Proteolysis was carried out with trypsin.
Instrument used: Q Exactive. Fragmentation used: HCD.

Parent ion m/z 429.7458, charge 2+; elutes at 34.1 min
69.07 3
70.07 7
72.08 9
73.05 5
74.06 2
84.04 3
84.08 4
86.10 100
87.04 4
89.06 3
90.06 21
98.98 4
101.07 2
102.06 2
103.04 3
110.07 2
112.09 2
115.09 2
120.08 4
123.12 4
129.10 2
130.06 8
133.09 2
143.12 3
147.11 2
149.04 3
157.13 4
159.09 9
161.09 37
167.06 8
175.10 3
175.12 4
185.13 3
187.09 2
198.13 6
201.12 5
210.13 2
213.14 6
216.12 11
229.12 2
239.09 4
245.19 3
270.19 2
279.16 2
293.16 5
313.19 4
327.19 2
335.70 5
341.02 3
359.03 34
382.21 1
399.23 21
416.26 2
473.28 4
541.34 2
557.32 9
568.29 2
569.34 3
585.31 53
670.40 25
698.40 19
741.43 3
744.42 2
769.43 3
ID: RLEWIAA
Confidence: 95%
Modified residues: none
Formula: C40H63N11O10
Theoretical neutral mass: 857.4759 Da
Precursor error: +1.3 ppm
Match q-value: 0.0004
Termini: one end was not made by the enzyme
Identified fragments: 84.04 = immonium E-18, 86.10 = immonium L/I, 90.06 = y1, 102.06 = immonium E, 112.09 = immonium R-17, 157.13 = int(IA-28), 159.09 = immonium W, 161.09 = y2, 185.13 = int(IA), 270.19 = b2, 293.16 = b4^2, 382.21 = b3-17, 399.23 = b3, 557.32 = a4, 568.29 = b4-17, 585.31 = b4, 670.40 = a5, 698.40 = b5, 741.43 = a6, 769.43 = b6